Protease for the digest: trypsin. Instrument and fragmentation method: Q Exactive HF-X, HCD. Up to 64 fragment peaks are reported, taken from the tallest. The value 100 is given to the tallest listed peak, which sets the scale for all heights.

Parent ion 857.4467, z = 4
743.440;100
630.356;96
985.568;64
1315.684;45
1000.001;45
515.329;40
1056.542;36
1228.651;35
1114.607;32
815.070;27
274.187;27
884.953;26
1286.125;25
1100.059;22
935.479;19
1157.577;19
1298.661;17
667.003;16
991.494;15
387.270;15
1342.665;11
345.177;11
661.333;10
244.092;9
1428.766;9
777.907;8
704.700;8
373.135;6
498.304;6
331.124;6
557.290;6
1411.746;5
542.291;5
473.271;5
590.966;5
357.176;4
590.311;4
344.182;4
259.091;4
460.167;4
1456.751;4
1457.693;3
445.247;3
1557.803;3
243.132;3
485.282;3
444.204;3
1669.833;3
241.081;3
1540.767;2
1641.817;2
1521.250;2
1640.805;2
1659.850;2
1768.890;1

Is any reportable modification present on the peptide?
None.

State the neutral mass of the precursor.
3425.758 Da; that is (m/z − 1.00728) times 4.

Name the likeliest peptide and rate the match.
1) KTDKPRLEDKDDLDVTELSNEELLDQLVR - 99%

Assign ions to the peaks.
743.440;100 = y6
630.356;96 = y5
985.568;64 = y8
1315.684;45 = y11
1000.001;45 = b17²⁺
515.329;40 = y4
1056.542;36 = b18²⁺
1228.651;35 = y10
1114.607;32 = y9
815.070;27 = none
274.187;27 = y2
884.953;26 = b15²⁺
1286.125;25 = b22²⁺
1100.059;22 = b19²⁺
935.479;19 = b16²⁺
1157.577;19 = none
1298.661;17 = y11-NH3
667.003;16 = b17³⁺
991.494;15 = b17-NH3²⁺
387.270;15 = y3
1342.665;11 = b23²⁺
345.177;11 = b3
661.333;10 = none
244.092;9 = internal NE
1428.766;9 = y12
777.907;8 = b13²⁺
704.700;8 = b18³⁺
373.135;6 = internal NEE
498.304;6 = y4-NH3
331.124;6 = internal SNE
557.290;6 = none
1411.746;5 = y12-NH3
542.291;5 = b9²⁺
473.271;5 = b4
590.966;5 = none
357.176;4 = internal LDQ
590.311;4 = b15³⁺
344.182;4 = internal TEL
259.091;4 = internal EE
460.167;4 = internal SNEE
1456.751;4 = none
1457.693;3 = none
445.247;3 = none
1557.803;3 = y13
243.132;3 = internal LE
485.282;3 = none
444.204;3 = none
1669.833;3 = b14
241.081;3 = internal EE-H2O
1540.767;2 = none
1641.817;2 = y14-NH3
1521.250;2 = none
1640.805;2 = none
1659.850;2 = none
1768.890;1 = b15

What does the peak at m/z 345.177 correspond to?
The ion observed at m/z 345.177 is b3. It represents the first 3 residues (KTD), charge 1+.